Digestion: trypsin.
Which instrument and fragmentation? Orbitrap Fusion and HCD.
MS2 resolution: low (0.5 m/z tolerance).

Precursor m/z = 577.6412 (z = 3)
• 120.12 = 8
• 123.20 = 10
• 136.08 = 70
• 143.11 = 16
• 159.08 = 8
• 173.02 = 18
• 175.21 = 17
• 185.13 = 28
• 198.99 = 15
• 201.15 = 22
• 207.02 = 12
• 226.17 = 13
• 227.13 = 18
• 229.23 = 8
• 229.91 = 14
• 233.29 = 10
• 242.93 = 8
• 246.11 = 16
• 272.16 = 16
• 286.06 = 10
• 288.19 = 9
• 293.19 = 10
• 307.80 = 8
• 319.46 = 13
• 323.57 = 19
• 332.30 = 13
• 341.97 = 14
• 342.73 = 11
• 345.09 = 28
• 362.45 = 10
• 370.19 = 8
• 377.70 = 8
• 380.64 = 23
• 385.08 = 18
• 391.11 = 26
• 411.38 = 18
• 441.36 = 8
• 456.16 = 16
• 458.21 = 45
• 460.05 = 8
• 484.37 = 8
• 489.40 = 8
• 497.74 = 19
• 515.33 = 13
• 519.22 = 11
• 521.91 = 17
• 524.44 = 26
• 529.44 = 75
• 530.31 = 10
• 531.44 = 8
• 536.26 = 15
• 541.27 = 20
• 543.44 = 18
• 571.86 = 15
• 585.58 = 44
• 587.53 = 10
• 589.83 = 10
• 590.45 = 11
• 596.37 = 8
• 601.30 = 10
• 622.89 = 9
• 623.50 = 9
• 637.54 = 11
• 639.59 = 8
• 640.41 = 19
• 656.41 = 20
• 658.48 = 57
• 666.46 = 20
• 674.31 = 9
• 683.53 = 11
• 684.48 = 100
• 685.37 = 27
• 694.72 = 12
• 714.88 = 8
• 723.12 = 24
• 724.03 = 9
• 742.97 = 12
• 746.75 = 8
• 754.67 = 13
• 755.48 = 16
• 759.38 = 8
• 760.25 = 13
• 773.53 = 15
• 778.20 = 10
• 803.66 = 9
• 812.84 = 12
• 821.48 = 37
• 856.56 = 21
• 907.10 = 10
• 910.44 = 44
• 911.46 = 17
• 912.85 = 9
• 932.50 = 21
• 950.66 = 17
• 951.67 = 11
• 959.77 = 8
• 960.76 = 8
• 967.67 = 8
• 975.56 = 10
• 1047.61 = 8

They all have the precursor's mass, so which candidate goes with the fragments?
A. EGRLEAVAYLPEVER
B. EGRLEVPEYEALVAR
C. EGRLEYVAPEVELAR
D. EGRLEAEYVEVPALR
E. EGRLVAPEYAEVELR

Which one? B, EGRLEVPEYEALVAR. Matched b and y fragment ions: 9 for A, 25 for B, 11 for C, 11 for D and 9 for E.

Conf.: almost certain, 99%
Peak annotations: 136.08 = imm Y, 159.08 = a2, 175.21 = y1, 246.11 = y2, 345.09 = y3, 411.38 = y7^2+, 456.16 = b4 or b8^2+, 458.21 = y4, 524.44 = y9^2+, 529.44 = y5, 530.31 = y5 isotope, 571.86 = parent-18^3+, 585.58 = b5, 637.54 = b11^2+, 658.48 = y6, 684.48 = b6, 685.37 = b6 isotope, 821.48 = y7, 910.44 = b8, 911.46 = b8 isotope, 950.66 = y8, 951.67 = y8 isotope, 1047.61 = y9